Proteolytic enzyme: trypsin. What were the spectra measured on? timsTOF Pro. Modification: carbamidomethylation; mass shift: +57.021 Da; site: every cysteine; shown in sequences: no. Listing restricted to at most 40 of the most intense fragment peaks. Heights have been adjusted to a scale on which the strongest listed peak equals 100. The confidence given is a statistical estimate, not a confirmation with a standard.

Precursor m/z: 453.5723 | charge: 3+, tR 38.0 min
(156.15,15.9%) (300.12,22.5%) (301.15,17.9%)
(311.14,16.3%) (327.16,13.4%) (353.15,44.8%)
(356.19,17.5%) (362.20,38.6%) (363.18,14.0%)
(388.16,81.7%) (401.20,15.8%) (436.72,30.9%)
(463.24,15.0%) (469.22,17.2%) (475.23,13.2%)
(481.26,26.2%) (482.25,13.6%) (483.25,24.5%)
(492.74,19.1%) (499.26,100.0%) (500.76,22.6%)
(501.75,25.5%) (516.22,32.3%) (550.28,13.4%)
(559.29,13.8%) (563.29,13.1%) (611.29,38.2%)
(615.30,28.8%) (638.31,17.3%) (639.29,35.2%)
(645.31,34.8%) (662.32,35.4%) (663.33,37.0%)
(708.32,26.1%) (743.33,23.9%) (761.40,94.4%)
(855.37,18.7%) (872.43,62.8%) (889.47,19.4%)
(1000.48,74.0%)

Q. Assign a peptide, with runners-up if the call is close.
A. ELVQQVYHSQK
Confidence: confident, 99%

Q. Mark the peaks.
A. 499.26: y4, 761.40: y6, 388.16: int(YHS), 1000.48: y8-NH3, 872.43: y7-NH3, 353.15: int(HSQ), 362.20: y3, 662.32: y5, 645.31: y5-NH3, 436.72: y7-NH3^2+, 550.28: y9-NH3^2+

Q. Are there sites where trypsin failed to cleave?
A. No, none.

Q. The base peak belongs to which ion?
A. m/z 499.26 represents y4, namely the last 4 residues (HSQK), charge 1+.

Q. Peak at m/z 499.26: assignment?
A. At m/z 499.26 the ion is y4, which denotes the last 4 residues (HSQK), charge 1+.

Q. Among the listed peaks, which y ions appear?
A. y3, y4, y5 and y6.